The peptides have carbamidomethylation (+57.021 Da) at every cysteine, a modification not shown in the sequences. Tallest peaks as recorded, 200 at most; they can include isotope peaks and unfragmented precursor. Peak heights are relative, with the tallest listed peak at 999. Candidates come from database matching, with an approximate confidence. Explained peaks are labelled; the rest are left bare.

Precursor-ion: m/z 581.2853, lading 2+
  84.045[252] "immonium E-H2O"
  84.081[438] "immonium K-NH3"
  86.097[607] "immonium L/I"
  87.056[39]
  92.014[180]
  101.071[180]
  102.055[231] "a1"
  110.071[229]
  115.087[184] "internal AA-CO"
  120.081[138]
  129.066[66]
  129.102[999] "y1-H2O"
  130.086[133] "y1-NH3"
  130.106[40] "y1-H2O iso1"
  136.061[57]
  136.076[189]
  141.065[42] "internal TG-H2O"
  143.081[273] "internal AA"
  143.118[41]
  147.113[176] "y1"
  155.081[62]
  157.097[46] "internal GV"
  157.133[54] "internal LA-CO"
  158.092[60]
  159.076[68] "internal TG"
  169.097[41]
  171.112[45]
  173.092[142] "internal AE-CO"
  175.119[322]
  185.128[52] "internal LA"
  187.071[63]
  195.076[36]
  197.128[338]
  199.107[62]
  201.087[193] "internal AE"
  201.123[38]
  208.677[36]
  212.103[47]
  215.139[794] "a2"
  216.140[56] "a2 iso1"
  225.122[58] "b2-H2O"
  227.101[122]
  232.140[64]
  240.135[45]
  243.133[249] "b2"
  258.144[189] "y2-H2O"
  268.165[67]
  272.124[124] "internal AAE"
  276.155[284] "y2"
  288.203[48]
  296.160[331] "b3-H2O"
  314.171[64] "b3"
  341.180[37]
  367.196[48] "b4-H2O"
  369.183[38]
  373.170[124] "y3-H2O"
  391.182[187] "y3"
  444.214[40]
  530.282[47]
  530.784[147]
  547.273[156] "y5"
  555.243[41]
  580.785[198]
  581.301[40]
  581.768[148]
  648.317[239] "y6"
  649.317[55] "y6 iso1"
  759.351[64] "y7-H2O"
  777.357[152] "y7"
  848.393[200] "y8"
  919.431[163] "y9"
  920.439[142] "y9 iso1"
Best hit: ELAAETGVDEK (prob. 0.99)
Mods: none | Formula: C48H80N12O21 | Precursor mass error: -0.0 ppm | Share of listed intensity explained: 69% | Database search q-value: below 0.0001 | Source protein: FAD-binding FR-type domain-containing protein (PANT1444_LOCUS22166, A0A7S0I6K3)

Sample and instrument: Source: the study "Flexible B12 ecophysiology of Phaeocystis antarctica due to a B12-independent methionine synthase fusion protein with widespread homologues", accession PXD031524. The sample was taken from Phaeocystis antarctica. The digest was prepared with trypsin. Tandem mass spectra were obtained on Q Exactive.